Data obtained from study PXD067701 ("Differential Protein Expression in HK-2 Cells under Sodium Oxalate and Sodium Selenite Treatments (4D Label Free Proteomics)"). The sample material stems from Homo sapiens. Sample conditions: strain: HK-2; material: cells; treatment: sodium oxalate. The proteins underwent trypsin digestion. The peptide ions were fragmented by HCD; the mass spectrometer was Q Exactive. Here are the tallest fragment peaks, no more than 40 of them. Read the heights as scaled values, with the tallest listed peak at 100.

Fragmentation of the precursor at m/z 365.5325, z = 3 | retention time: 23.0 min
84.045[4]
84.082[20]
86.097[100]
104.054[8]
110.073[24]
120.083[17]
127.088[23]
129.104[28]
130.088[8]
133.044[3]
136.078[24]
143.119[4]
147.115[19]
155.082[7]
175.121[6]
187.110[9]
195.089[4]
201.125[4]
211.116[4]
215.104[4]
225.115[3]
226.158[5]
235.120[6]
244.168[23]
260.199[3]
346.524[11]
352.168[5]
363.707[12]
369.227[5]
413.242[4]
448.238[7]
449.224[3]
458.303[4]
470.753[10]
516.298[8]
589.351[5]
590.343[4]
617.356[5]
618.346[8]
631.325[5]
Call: GPDVHMTLPK
Confidence in the match: 99%
Modified residues: none
Calculated mass: 1093.5590 Da
Backbone bonds with an ion: 8 of 9
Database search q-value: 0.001
Protein: Neuroblast differentiation-associated protein AHNAK (AHNAK, Q09666)
Neutral mass: 1093.576 Da
Specificity: one end was not made by the enzyme
Order not shown by the fragments: T7-L8
Assigned peaks: immonium K-NH3 (84.082), immonium L/I (86.097), immonium M (104.054), immonium H (110.073), a(2) (127.088), y(1)-H2O (129.104), y(1)-NH3 (130.088), y(1) (147.115), b(2) (155.082), int. DV-CO (187.110), int. DV (215.104), y(2)-H2O (226.158), y(2) (244.168), y(9) 3+ (346.524), int. DVH (352.168), y(6) 2+ (363.707), y(7) 2+ (413.242), y(4) (458.303), y(8) 2+ (470.753), y(5) (589.351)